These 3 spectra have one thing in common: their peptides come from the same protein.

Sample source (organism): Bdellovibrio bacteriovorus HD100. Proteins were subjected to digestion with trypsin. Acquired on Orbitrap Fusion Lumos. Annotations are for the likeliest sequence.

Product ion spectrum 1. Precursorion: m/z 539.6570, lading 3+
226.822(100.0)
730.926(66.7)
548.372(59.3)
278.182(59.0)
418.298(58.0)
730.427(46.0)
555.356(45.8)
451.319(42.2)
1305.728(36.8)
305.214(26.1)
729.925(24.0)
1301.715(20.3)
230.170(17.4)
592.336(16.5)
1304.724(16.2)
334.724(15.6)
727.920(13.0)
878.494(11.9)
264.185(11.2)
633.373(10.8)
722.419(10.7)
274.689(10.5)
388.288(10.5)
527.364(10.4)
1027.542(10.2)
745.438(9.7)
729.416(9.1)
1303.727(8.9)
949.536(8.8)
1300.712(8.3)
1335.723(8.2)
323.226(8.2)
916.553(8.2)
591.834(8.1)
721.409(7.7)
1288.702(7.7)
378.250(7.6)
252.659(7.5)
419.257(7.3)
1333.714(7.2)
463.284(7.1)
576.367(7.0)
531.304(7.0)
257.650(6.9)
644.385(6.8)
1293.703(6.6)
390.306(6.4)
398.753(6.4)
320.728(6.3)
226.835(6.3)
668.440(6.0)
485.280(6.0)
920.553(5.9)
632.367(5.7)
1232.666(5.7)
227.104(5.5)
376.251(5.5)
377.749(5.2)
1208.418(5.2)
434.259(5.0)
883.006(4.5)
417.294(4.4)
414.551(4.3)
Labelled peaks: {"451.319": "y1 +K[TMTpro]", "548.372": "y2 +P", "274.689": "y2^2", "878.494": "y6", "418.298": "b1 +[TMTpro]-I", "555.356": "b2 +H", "278.182": "b2^2", "668.440": "b3 +L", "334.724": "b3^2", "398.753": "b5^2 +AG", "390.306": "a1", "527.364": "a2", "305.214": "cleaved tag"}
Likeliest peptide: [TMTpro]-IHLAGDGTPK[TMTpro]
ID confidence: 0.99

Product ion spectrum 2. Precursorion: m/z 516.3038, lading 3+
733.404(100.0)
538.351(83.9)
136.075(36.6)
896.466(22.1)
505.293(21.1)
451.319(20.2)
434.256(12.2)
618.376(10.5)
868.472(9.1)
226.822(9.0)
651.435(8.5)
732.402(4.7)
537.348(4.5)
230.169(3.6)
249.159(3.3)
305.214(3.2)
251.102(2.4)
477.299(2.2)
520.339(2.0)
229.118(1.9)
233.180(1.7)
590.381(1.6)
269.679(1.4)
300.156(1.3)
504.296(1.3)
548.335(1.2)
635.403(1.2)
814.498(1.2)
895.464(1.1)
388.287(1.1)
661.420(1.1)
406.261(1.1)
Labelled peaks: {"451.319": "y1 +K[TMTpro]", "538.351": "y2 +S", "269.679": "y2^2", "651.435": "y3 +I", "814.498": "y4 +Y", "434.256": "b1 +[TMTpro]-E", "505.293": "b2 +A", "618.376": "b3 +L", "733.404": "b4 +D", "896.466": "b5 +Y", "520.339": "y2-H2O", "406.261": "a1", "477.299": "a2", "590.381": "a3", "868.472": "a5", "229.118": "LD internal", "300.156": "ALD internal", "136.075": "immonium Y", "305.214": "cleaved tag"}
Likeliest peptide: [TMTpro]-EALDYISK[TMTpro]
ID confidence: 0.99

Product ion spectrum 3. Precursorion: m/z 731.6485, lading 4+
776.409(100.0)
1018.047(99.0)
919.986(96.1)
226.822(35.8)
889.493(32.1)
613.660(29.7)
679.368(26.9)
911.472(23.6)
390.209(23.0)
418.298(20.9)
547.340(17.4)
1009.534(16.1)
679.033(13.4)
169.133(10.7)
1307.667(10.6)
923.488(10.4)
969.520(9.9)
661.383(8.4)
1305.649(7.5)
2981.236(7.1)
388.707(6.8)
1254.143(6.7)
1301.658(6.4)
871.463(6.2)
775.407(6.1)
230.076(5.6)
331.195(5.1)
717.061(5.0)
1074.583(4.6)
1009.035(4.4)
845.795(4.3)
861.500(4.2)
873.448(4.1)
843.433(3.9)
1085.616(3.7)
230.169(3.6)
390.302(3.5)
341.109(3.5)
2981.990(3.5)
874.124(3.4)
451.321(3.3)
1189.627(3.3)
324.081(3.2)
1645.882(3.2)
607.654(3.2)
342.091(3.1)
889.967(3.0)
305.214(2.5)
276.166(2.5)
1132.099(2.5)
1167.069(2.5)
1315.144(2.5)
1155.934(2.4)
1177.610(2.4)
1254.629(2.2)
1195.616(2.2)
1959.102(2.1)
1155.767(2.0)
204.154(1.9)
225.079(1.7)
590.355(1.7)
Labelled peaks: {"276.166": "y2 +TR", "390.209": "y3 +N", "1195.616": "y7", "871.463": "y12^2", "919.986": "y13^2 +P", "613.660": "y13^3", "969.520": "y14^2 +V", "1018.047": "y15^2 +P", "679.033": "y15^3", "1074.583": "y16^2 +I", "1132.099": "y17^2 +D", "418.298": "b1 +[TMTpro]-L", "547.340": "b2 +E", "661.383": "b3 +N", "776.409": "b4 +D", "889.493": "b5 +I", "1085.616": "b7 +PV", "1177.610": "y7-H2O", "911.472": "y13-NH3^2", "1009.035": "y15-H2O^2", "1009.534": "y15-NH3^2", "390.302": "a1", "861.500": "a5", "230.076": "ND internal", "305.214": "cleaved tag", "679.368": "y15^3 13C"}
Likeliest peptide: [TMTpro]-LENDIPVPGSVFREEK[TMTpro]DNTR
ID confidence: 0.99

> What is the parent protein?
PLD phosphodiesterase domain-containing protein (Bd1257, Q6MNJ6).

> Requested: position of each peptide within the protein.
LENDIPVPGSVFREEKDNTR (159-178), IHLAGDGTPK (614-623), EALDYISK (698-705).

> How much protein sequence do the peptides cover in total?
Residue count: 38 covered of 730 total (5%).